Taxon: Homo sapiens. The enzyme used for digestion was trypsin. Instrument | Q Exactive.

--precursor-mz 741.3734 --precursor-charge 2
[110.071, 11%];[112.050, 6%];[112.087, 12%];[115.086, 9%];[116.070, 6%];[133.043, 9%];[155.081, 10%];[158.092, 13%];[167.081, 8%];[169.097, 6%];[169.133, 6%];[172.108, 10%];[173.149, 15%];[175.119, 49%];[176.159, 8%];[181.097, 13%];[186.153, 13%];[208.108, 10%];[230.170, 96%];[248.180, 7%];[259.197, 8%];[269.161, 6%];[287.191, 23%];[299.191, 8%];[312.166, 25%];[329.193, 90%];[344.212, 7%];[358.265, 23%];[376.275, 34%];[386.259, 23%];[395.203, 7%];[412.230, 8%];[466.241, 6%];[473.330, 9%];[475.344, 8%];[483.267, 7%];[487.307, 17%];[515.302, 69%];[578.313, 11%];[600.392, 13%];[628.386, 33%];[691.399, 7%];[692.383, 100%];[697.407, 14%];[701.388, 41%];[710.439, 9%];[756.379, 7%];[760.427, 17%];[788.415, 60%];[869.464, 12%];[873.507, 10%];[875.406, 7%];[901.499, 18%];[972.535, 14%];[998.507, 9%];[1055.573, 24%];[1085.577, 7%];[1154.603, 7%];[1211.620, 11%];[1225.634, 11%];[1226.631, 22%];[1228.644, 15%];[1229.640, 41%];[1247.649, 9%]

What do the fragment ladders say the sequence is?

The precursor ion (m/z 741.3734, charge 2+) has a neutral mass of 1480.732 Da.

b series, N-terminal residue first, counted from a proton (1.007):
b1 287.191: +286.184 = G with the terminal +229.16
b2 386.259: +99.068 = V
b3 515.302: +129.043 = E
b4 628.386: +113.084 = L/I
b5 788.415: +160.029 = C(+57.02)
b6 901.499: +113.084 = L/I
b7 972.535: +71.036 = A
MH+ - H2O - last b ion: 491.19 = a stretch of undetermined residues

Together the steps give (+229.16)-GVELC(+57.02)LA{491.19}, with each open stretch written as its mass. Any L could be I.

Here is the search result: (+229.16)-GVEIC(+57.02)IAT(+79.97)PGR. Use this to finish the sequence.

- T(+79.97)PGR: calculated 491.189, observed 491.19
Total: 1480.731 Da calculated, 1480.732 Da from the precursor.

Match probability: 0.99
Identified fragments:
692.383 → parent-H3PO4++
230.170 → intact tag
329.193 → y3+
515.302 → b3+
788.415 → b5+
175.119 → y1+
628.386 → b4+
312.166 → y3-NH3+
1055.573 → b8-H3PO4+
358.265 → a2+
287.191 → b1+
386.259 → b2+
901.499 → b6+
487.307 → a3+
972.535 → b7+
600.392 → a4+
158.092 → y1-NH3+
112.087 → Imm-R-NH3
869.464 → y8-H3PO4+
155.081 → internal-PG
873.507 → a6+
133.043 → Imm-C(cam)
998.507 → y9-H3PO4+
412.230 → y4-H3PO4+
259.197 → a1+
483.267 → y5-H3PO4+
756.379 → y7-H3PO4+